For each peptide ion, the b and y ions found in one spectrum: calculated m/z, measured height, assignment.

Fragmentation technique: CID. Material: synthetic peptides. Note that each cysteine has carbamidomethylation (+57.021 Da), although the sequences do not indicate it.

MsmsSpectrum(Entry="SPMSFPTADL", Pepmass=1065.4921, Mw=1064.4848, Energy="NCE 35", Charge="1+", peakList=[(316.133, 20, "b3"), (403.165, 30, "b4"), (516.266, 1000, "y5"), (550.233, 130, "b5"), (647.286, 20, "b6"), (663.335, 220, "y6"), (748.333, 50, "b7"), (750.367, 80, "y7"), (819.371, 210, "b8"), (881.407, 40, "y8"), (934.398, 410, "b9"), (978.460, 20, "y9")])

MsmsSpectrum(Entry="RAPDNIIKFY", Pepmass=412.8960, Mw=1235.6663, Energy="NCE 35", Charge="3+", peakList=[(182.081, 30, "y1"), (277.638, 30, "b5^2"), (285.668, 50, "y4^2"), (325.198, 100, "b3"), (334.180, 630, "b6^2"), (342.210, 30, "y5^2"), (390.722, 50, "b7^2"), (399.231, 30, "y6^2"), (440.225, 30, "b4"), (457.245, 140, "y3"), (528.303, 50, "b9^2"), (554.268, 420, "b5"), (570.329, 1000, "y4"), (667.352, 40, "b6"), (683.413, 20, "y5")])

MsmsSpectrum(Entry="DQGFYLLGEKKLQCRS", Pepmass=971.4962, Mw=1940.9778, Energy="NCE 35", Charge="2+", peakList=[(301.114, 20, "b3"), (422.182, 30, "y3"), (448.183, 10, "b4"), (550.240, 110, "y4"), (553.293, 10, "y9^2"), (576.290, 30, "b10^2"), (609.835, 30, "y10^2"), (611.246, 20, "b5"), (663.324, 210, "y5"), (666.377, 30, "y11^2"), (696.880, 10, "b12^2"), (724.330, 50, "b6"), (747.909, 120, "y12^2"), (791.419, 250, "y6"), (821.443, 80, "y13^2"), (837.414, 60, "b7"), (840.924, 20, "b14^2"), (849.953, 220, "y14^2"), (894.436, 20, "b8"), (913.983, 1000, "y15^2"), (918.975, 180, "b15^2"), (919.514, 380, "y7"), (1023.478, 30, "b9"), (1048.557, 100, "y8"), (1105.578, 620, "y9"), (1151.573, 20, "b10"), (1218.662, 330, "y10"), (1279.668, 100, "b11"), (1331.746, 180, "y11"), (1392.752, 60, "b12"), (1494.810, 80, "y12"), (1520.811, 30, "b13"), (1698.900, 20, "y14")])